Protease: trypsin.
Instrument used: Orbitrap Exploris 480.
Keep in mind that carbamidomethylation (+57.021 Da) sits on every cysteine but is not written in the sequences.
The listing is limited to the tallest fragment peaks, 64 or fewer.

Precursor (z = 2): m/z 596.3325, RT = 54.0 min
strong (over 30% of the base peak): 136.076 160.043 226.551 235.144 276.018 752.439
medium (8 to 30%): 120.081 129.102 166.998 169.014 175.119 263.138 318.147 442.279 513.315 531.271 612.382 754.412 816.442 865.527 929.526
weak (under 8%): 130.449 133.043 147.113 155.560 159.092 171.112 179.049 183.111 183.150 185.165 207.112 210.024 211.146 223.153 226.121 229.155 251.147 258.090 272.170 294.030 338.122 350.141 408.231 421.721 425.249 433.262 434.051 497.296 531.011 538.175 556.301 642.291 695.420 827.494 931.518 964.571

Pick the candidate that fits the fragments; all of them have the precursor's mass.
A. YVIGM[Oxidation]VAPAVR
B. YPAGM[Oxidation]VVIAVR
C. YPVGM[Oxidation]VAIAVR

Choice A, YVIGM[Oxidation]VAPAVR.

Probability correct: 0.99
Assigned peaks: a2 235.144; imm(Y) 136.076; y8-CH4SO 752.439; b2 263.138; y8 816.442; y5 513.315; y9-CH4SO 865.527; y6 612.382; y1 175.119; y4 442.279; y9 929.526; internal-IGM[Oxidation] 318.147; y4-NH3 425.249; y7-CH4SO 695.420